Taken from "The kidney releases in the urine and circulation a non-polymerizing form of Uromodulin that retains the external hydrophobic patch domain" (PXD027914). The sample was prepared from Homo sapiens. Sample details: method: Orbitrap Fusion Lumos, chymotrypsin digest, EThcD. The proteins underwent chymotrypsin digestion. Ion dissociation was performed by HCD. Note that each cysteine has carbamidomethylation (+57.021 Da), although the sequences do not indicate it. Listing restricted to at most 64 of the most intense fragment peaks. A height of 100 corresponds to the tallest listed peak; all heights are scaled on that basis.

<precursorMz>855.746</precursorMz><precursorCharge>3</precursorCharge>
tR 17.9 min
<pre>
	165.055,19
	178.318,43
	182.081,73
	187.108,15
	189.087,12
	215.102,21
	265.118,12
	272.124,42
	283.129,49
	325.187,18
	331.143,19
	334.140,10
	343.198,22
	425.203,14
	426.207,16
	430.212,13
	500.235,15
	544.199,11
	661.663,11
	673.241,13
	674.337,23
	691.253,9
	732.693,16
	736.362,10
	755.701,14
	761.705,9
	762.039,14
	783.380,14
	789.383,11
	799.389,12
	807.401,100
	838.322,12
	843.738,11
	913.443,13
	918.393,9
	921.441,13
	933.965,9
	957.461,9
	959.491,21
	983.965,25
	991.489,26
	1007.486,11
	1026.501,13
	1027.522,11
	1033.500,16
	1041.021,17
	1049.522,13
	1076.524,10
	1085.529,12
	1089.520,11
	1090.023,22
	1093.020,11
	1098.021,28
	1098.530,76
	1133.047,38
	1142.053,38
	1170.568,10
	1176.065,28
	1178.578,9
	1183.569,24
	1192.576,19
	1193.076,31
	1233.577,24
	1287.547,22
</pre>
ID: VDGVEVHNAKTKPREEQYN[+0.9840]STY
Est. probability: 0.98
Competing matches: none close
Formula: C110H169N31O40; Share of listed intensity explained: 52%; Bonds covered: 14 of 21; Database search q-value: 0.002; Precursor neutral mass: 2564.216 Da
Fragment annotation: y1 at 182.081, a2 at 187.108, int. ST at 189.087, b2 at 215.102, y2-H2O at 265.118, b3 at 272.124, y2 at 283.129, b5 at 500.235, b7 at 736.362, b9 at 921.441, b17^2 at 959.491, y16^2 at 983.965, y17^2 at 1033.500, b18^2 at 1041.021, b19-NH3^2 at 1090.023, y18^2 at 1098.021, b19^2 at 1098.530, b20-H2O^2 at 1133.047, b20^2 at 1142.053, y20^2 at 1176.065, b21-H2O^2 at 1183.569, b21^2 at 1192.576, b21^2 M+1 at 1193.076, y21^2 at 1233.577, y10 at 1287.547